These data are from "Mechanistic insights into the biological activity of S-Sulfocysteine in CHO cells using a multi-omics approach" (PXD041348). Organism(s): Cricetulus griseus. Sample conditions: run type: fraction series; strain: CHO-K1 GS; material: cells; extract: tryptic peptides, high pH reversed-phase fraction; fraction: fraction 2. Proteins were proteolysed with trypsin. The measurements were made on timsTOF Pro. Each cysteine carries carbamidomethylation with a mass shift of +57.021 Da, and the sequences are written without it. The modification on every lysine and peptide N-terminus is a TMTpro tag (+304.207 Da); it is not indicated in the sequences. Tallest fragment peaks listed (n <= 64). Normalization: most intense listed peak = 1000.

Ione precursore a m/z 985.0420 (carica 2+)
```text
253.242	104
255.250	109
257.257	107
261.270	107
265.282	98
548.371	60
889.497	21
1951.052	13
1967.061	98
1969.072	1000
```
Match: TSQGTLSTPEDPK (60%)
Measured neutral mass: 1968.069 Da
Fragment matches:
| m/z | ion |
|---|---|
| 548.371 | y2 |
| 889.497 | y5 |
| 1969.072 | precursor |